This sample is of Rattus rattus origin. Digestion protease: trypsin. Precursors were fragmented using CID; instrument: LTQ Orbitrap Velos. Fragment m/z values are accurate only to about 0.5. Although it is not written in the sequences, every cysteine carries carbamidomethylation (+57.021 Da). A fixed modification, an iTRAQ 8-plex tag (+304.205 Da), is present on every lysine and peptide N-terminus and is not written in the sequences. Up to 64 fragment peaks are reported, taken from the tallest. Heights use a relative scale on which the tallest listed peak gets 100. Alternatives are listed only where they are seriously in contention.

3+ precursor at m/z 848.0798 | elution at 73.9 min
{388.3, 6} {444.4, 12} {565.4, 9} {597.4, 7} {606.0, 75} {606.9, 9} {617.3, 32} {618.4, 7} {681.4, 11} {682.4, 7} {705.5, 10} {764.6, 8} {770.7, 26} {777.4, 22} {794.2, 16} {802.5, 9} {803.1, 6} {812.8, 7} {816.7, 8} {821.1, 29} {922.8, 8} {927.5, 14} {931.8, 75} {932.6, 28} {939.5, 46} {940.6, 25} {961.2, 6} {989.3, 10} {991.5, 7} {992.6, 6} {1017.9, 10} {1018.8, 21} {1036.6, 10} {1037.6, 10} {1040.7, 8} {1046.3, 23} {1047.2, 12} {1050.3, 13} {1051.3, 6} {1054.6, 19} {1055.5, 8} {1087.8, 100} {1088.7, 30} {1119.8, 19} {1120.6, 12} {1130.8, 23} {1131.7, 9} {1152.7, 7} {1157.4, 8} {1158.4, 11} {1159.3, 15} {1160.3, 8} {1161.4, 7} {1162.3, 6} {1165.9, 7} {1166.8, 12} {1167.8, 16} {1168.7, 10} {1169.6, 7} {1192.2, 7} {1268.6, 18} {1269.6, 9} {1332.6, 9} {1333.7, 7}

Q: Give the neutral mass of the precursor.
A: Result 2541.218 Da; calc: (m/z − 1.00728) × 3.

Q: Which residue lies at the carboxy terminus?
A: That is arginine (R).

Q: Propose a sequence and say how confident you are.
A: M[Oxidation]NDFYILDRDSFFNPATR (99%)

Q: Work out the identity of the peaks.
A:
m/z 444.4: y_4
m/z 705.5: y_6
m/z 939.5: y_8
m/z 1054.6: y_9
m/z 606.0: y_10(2+)
m/z 931.8: y_15(2+)
m/z 989.3: y_16(2+)
m/z 1046.3: y_17(2+)
m/z 681.4: b_3
m/z 991.5: b_5
m/z 1332.6: b_8
m/z 802.5: b_10(2+)
m/z 1050.3: b_14(2+)
m/z 682.4: b_3 isotope
m/z 940.6: y_8 isotope
m/z 1055.5: y_9 isotope
m/z 1333.7: b_8 isotope

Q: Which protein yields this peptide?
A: Anoctamin (Ano6, A0A8I6AA94, Rattus norvegicus), residues 213 to 230 (not unique: other genes encoding it, 1).

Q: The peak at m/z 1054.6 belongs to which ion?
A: That's y_9 at m/z 1054.6, in other words the last 9 residues (DSFFNPATR), charge 1+.